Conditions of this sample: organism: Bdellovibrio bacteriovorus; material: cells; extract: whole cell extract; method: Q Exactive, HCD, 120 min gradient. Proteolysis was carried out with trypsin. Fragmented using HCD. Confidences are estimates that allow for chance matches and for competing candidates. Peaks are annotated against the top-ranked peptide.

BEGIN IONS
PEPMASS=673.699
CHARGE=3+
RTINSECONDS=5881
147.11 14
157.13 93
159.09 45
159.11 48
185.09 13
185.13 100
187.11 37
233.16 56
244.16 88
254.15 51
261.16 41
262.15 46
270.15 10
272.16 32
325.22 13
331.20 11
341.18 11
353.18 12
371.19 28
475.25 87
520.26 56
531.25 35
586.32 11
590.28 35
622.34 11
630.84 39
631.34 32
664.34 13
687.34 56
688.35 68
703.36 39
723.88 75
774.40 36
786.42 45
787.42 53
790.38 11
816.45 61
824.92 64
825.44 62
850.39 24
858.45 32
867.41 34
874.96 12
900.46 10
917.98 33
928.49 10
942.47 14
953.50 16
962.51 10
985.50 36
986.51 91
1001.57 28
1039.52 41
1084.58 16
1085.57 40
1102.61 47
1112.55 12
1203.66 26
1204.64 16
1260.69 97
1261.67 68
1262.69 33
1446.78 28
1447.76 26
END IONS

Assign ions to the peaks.
y1 +K at 147.11, y2 +P at 244.16, y3 +S at 331.20, y5 +GS at 475.25, y6 +D at 590.28, y7 +L at 703.36, y8 +L at 816.45, y9 +K(cam) at 1001.57, y10 +T at 1102.61, y12 +GT at 1260.69, y12^2+ at 630.84, y13^2+ +W at 723.88, y14^2+ +T at 774.40, y15^2+ +T at 824.92, y17^2+ +SV at 917.98, y18^2+ +A at 953.50, b2 +IA at 185.13, b3 +S at 272.16, y10-17 at 1085.57, b3-18 at 254.15, b18-17^2+ at 928.49, a2 at 157.13, int SV-28 at 159.11, int SP at 185.09, int SV at 187.11, W immonium at 159.09

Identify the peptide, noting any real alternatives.
IASVTTWGTTK(cam)LLDGSSPK (0.90)

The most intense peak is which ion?
m/z 185.13 is identified as b2, representing the first 2 residues (IA), charge 1+.

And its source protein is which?
Flagellin (fliC5, Q6H8R3, Bdellovibrio bacteriovorus), residues 126 to 144; number of other genes with the same peptide: 1.

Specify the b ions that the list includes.
b2 and b3.